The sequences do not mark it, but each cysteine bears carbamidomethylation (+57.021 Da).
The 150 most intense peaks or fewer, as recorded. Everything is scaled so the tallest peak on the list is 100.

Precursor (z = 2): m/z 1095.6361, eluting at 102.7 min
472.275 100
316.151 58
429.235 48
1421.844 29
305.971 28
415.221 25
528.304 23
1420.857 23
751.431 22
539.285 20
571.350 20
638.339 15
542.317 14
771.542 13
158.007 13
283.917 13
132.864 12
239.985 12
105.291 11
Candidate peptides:
1) LVSDLIEPNDLVVLVVPIDK, 0.90
Mods: none
Chemical formula: C101H172N22O31
Calculated monoisotopic mass: 2189.2559 Da
Matched intensity: 64%
Bonds covered: 5 of 19
Precursor neutral mass: 2189.258 Da
Order not shown by the fragments: L1-D4, I6-E7, P8-V15, P17-K20
Marked peaks: 316.151 internal SDL, 415.221 b4+, 429.235 internal SDLI, 472.275 y4+, 528.304 b5+, 539.285 internal PNDLV, 571.350 y5+, 1420.857 y13+

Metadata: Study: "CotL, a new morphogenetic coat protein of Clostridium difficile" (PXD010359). Source organism: Clostridioides difficile 630. Recorded for this sample: strain: 630; material: spores; extract: total spore proteins, urea 8 M. Enzyme: trypsin. The instrument in this experiment was Q Exactive HF; ions were fragmented by HCD.